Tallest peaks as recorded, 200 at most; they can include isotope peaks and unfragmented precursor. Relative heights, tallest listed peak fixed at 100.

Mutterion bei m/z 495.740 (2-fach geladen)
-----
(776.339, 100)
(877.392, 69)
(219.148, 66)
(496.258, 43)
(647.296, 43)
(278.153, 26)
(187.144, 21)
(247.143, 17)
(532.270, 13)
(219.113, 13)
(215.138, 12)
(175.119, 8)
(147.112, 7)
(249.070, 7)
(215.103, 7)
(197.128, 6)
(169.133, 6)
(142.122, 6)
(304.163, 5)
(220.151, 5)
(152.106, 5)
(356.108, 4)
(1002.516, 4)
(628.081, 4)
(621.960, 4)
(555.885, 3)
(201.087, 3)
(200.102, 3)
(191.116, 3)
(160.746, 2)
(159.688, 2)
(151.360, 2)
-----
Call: LTEDEVER
Estimated confidence: 0.99
PTMs: none
Molecular formula: C40H67N11O18
Share of listed intensity explained: 53%
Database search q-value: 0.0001
Protein: Small ribosomal subunit protein uS13 (RPS18, P62269)
Position in protein: 59-66
Organism: Homo sapiens
Specificity: one end was not made by the enzyme
Assignments:
175.119	y1
304.163	y2
532.270	y4
647.296	y5
776.339	y6
877.392	y7
215.138	b2
197.128	b2-18
187.144	a2

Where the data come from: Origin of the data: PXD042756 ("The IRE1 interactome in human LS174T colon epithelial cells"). Organism of origin: Homo sapiens. Sample conditions: strain: LS174T; material: colon epithelial cell line. Protein cleavage by trypsin. Acquisition was done on Q Exactive. These are deconvoluted peaks, so an ion of higher charge, the precursor included, can appear at its 1+ m/z.